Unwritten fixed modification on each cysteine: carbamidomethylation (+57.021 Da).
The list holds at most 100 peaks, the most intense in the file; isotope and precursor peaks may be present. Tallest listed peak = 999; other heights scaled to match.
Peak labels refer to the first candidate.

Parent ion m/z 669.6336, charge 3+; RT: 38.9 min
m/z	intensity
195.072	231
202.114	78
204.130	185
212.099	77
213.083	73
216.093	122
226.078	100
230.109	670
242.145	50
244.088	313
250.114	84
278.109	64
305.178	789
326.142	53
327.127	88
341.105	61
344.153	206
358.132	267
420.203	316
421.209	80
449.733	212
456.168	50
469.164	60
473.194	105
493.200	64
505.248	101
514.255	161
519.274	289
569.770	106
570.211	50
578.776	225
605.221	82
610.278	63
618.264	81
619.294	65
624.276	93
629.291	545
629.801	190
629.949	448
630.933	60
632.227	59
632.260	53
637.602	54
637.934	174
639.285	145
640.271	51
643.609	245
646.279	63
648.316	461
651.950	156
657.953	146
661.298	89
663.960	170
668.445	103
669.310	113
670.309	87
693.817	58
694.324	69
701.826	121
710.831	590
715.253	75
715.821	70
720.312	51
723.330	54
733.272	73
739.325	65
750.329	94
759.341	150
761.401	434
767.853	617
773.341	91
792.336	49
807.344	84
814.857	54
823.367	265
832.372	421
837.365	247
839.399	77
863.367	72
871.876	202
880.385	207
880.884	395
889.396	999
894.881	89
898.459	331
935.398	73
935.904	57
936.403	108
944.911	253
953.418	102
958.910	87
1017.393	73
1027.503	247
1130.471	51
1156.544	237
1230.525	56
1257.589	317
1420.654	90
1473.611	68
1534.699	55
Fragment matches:
  202.11 a2
  204.13 y2
  212.10 b2-H2O
  213.08 b2-NH3
  230.11 b2
  305.18 y3
  326.14 b3-H2O
  327.13 b3-NH3
  344.15 b3
  358.13 int NEN
  420.20 y4
  421.21 y4 13C
  449.73 y8++
  456.17 b4-NH3
  473.19 b4
  505.25 y9-H2O++
  514.26 y9++
  519.27 y5
  569.77 y10-H2O++
  570.21 b5-NH3
  578.78 y10++
  629.29 y11++
  648.32 y6
  663.96 precursor-NH3+++
  701.83 y12-H2O++
  710.83 y12++
  733.27 b6-NH3
  759.34 y13-NH3++
  761.40 y7
  767.85 y13++
  823.37 y14-H2O++
  832.37 y14++
  880.39 y15-H2O++
  880.88 y15-NH3++
  889.40 y15++
  898.46 y8
  944.91 y16-NH3++
  953.42 y16++
  1027.50 y9
  1156.54 y10
  1257.59 y11
  1420.65 y12
  1534.70 y13
Putative IDs: {"TQNENYTEEHLEVDTGK": 0.99}
Formula: C83H127N23O35; Theoretical neutral mass: 2005.8865 Da; Precursor error: -3.7 ppm; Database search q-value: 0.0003; Taxon: Pseudomonas phage

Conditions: Material from Pseudomonas phage LUZ19 was analysed. Proteomic characterisation of purified virions of the lytic Pseudomonas aeruginosa phage LUZ19, done alongside cryo-electron microscopy of the virion structure and cryo-electron tomography of its attachment to host cells. A single sample was analysed to identify the virion proteins. SDT buffer lysis (SDS, DTT, 95°C), FASP trypsin digestion; nanoLC on Acclaim PepMap C18 (100 min gradient) with Impact II QTOF, CaptiveSpray nanoBooster, data-dependent CID MS/MS. Proteins were subjected to digestion with trypsin. Data acquired on impact II.